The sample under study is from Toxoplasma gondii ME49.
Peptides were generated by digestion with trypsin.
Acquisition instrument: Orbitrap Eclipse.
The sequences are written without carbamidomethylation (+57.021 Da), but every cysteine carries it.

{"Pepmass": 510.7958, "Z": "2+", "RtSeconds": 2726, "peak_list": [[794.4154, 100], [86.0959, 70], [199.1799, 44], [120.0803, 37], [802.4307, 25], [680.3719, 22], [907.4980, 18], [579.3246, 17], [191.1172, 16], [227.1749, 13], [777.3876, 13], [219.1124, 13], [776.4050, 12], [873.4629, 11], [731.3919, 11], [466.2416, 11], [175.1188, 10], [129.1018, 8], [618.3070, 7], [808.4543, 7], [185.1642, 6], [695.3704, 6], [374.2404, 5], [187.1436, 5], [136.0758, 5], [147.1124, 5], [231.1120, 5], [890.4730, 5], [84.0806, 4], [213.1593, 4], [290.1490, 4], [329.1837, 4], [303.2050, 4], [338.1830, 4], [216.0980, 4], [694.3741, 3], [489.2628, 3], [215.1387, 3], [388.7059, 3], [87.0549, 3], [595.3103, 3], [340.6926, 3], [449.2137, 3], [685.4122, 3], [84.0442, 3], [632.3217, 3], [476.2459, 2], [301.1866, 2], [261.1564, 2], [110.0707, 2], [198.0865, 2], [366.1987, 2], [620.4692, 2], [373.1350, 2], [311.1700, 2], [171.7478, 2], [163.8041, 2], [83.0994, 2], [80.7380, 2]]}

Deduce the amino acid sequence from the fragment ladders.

The precursor sits at m/z 510.7958 with charge 2+, so the neutral mass is 1019.577 Da.

y ladder, read from the C-terminal end, beginning with water plus a proton (19.018):
y1 175.1188: +156.1010 = R
y2 338.1830: +163.0642 = Y
y3 466.2416: +128.0586 = Q
y4 579.3246: +113.0830 = L/I
y5 680.3719: +101.0473 = T
y6 794.4154: +114.0435 = N
y7 907.4980: +113.0826 = L/I
From the final y ion to the full peptide (MH+): 113.09 = L/I

Spectrum assigned to LLNTLQYR (calc. 1019.576 Da). The steps do not tell L from I, so the letters chosen there are not shown by the ladders.

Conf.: very high, 99%
Assignments: 84.0442 [imm Q-17]; 86.0959 [imm L/I]; 87.0549 [imm N]; 136.0758 [imm Y]; 175.1188 [y1]; 187.1436 [int(TL-28)]; 198.0865 [int(NT-18)]; 199.1799 [a2]; 215.1387 [int(TL)]; 216.0980 [int(NT)]; 227.1749 [b2]; 311.1700 [int(LNT-18)]; 329.1837 [int(LNT)]; 338.1830 [y2]; 340.6926 [y5^2]; 388.7059 [y6-18^2]; 449.2137 [y3-17]; 466.2416 [y3]; 579.3246 [y4]; 680.3719 [y5]; 776.4050 [y6-18]; 777.3876 [y6-17]; 794.4154 [y6]; 890.4730 [y7-17]; 907.4980 [y7]